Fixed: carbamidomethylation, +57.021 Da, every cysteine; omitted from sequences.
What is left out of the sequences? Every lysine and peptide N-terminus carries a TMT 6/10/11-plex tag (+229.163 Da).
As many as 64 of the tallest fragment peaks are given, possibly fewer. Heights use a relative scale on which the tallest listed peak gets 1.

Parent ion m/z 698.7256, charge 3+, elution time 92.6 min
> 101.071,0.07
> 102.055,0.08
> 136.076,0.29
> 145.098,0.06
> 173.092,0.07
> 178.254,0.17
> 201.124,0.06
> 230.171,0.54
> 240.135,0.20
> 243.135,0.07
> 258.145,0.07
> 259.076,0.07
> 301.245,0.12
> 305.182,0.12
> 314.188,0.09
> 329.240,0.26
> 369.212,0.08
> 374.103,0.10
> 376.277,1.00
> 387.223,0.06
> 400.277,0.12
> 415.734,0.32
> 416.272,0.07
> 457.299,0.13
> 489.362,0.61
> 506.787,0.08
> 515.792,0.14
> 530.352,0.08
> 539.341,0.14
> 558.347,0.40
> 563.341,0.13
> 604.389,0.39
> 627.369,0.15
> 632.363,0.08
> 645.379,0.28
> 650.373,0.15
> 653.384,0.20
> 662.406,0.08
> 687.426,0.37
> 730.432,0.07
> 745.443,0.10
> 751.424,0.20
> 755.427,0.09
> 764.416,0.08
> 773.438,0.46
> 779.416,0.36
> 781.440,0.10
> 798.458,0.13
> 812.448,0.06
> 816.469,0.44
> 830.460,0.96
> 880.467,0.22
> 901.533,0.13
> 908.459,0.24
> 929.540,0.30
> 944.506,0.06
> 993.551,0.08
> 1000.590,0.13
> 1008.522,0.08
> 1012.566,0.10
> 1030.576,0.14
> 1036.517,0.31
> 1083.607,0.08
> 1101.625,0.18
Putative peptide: VAGTSQGVTALQ(+0.98)M(+15.99)DIK
Confidence: very strong
Elemental formula: C84[13C]8H158N20[15N]2O30S; Calculated monoisotopic mass: 2093.1444 Da; Mass error: +5.0 ppm; Matched intensity: 64%; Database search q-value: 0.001; Species: Desulfitobacterium hafniense; Precursor neutral mass: 2093.155 Da; Residues the ladder does not order: V8-T9
Annotated peaks:
m/z 376.277: y1
m/z 489.362: y2
m/z 604.389: y3
m/z 751.424: y4
m/z 880.467: y5
m/z 993.551: y6
m/z 329.240: b1
m/z 400.277: b2
m/z 457.299: b3
m/z 558.347: b4
m/z 645.379: b5
m/z 773.438: b6
m/z 830.460: b7
m/z 1030.576: b9
m/z 687.426: y4-64
m/z 816.469: y5-64
m/z 1000.590: y7-64
m/z 627.369: b5-18
m/z 755.427: b6-18
m/z 812.448: b7-18
m/z 1012.566: b9-18
m/z 1083.607: b10-18
m/z 301.245: a1
m/z 530.352: a4
m/z 745.443: a6
m/z 145.098: internal TA-28
m/z 173.092: internal TA
m/z 201.124: internal VT
m/z 240.135: internal GVT-18
m/z 243.135: internal LQ(+0.98)
m/z 258.145: internal GVT
m/z 101.071: immonium Q
m/z 230.171: intact tag

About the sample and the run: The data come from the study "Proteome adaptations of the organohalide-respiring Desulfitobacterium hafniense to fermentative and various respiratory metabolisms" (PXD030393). The sample was obtained from Desulfitobacterium hafniense DCB-2. Experimental condition: strain: DCB-2; material: cells; extract: OFF-Gel peptide fraction; fraction: 02. The digesting enzyme was trypsin. Fragmentation by HCD; spectra measured on Orbitrap Fusion Lumos.